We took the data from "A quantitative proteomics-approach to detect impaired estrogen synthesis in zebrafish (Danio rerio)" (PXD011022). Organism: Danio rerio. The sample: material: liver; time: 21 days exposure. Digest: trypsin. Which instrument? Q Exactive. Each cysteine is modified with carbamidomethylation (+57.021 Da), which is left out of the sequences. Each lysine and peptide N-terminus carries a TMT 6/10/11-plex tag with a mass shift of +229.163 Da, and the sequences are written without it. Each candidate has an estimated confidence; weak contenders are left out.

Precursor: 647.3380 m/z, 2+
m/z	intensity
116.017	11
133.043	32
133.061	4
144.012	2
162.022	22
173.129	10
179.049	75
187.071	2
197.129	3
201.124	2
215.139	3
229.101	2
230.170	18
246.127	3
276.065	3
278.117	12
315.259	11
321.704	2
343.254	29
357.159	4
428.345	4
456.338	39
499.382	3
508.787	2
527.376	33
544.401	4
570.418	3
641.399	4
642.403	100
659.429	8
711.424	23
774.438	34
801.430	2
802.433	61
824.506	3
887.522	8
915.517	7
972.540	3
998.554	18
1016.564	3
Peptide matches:
  LLADCITVC | 99%
Theoretical neutral mass: 1292.6671 Da
Intensity explained: 83%
Measured neutral mass: 1292.661 Da
Fragment ions: 179.05: y1, 278.12: y2, 343.25: b1, 456.34: b2, 527.38: b3, 642.40: b4, 802.43: b5, 915.52: b6, 1016.56: b7, 998.55: b7-H2O, 315.26: a1, 428.35: a2, 499.38: a3, 774.44: a5, 887.52: a6, 173.13: int TV-CO, 187.07: int AD, 197.13: int IT-H2O, 201.12: int TV, 215.14: int IT, 276.07: int DC, 133.04: imm C(cam), 230.17: tag ion